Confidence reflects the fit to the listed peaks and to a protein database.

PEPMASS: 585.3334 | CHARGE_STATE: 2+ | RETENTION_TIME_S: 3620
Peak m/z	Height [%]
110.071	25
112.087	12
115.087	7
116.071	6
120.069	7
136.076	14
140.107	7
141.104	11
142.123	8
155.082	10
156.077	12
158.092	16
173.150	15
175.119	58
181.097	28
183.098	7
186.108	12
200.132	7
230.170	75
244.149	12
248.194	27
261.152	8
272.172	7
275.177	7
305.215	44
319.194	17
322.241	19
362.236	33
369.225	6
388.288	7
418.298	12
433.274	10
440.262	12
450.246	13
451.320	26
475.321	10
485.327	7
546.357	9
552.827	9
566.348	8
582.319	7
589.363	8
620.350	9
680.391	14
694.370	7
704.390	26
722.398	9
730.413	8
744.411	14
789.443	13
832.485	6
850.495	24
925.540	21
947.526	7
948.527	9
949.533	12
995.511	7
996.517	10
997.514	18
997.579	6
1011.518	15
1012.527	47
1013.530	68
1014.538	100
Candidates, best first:
1. (tmtpro)-QLTANYR, very likely
PTMs: a TMTpro tag on the N-terminus | Theoretical neutral mass: 1168.6525 Da | Precursor error: -0.2 ppm | Organism: Homo sapiens | Order not shown by the fragments: T3-N5
Assignments: 175.119 y1+, 433.274 b1+, 546.357 b2+, 832.485 b5+, 158.092 y1-NH3+, 112.087 imm. R-NH3, 136.076 imm. Y, 305.215 cleaved tag

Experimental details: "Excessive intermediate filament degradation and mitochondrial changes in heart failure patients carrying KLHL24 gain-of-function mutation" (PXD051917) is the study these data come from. The sample analysed here came from Homo sapiens. The proteins had been digested by trypsin. Acquisition: HCD on Orbitrap Exploris 480.